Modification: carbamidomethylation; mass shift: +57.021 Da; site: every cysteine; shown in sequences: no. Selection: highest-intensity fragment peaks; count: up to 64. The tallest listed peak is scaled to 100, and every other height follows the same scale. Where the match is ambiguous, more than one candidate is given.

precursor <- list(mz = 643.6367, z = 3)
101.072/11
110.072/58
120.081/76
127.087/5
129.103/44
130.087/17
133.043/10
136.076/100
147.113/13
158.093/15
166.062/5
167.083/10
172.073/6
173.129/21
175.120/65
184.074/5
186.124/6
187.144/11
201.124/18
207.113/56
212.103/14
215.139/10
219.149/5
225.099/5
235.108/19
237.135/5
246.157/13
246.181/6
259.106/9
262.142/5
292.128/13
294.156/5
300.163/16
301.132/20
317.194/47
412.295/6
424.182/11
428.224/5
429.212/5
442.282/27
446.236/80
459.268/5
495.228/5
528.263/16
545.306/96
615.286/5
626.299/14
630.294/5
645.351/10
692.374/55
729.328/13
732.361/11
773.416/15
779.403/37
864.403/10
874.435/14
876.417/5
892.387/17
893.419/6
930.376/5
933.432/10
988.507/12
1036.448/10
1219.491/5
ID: AYGVHSGGYSGNSFVEAAR
Chance of being right: 99%
PTMs: none | Formula: C84H121N25O28 | Calculated monoisotopic mass: 1927.8813 Da | Precursor error: +3.6 ppm | Bonds covered: 14 of 18 | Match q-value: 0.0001 | Source protein: ATP-dependent RNA helicase dbp-10 (dbp-10, Q7S9J4) | Position in protein: 740-758 | Species: Neurospora crassa | Measured neutral mass: 1927.888 Da | Order taken from the database: A1-Y2, V4-H5, S10-G11
Annotated peaks:
m/z 110.072: Imm-H
m/z 120.081: Imm-F
m/z 136.076: Imm-Y
m/z 158.093: y1-NH3
m/z 172.073: GN internal
m/z 175.120: y1
m/z 207.113: a2
m/z 225.099: HS internal
m/z 235.108: b2
m/z 237.135: VH internal
m/z 246.157: y2
m/z 259.106: SGN internal
m/z 292.128: b3
m/z 294.156: GVH internal
m/z 300.163: y3-NH3
m/z 317.194: y3
m/z 428.224: y4-H2O
m/z 429.212: y4-NH3
m/z 446.236: y4
m/z 528.263: b5
m/z 545.306: y5
m/z 615.286: b6
m/z 692.374: y6
m/z 729.328: b8
m/z 779.403: y7
m/z 864.403: a9
m/z 876.417: y8-NH3
m/z 892.387: b9
m/z 933.432: y9-NH3
m/z 1036.448: b11
m/z 1219.491: b13-H2O

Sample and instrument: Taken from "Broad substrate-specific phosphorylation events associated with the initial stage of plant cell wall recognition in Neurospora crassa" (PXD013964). Species of origin: Neurospora crassa. Sample details: strain: FGSC 2489; genotype: wild type; medium: Vogel's salts, pre-grown on 2% sucrose; treatment: D-xylose; dose: 2 mM; time: 2 minute. The proteins underwent trypsin digestion. Tandem mass spectra were obtained on Q Exactive.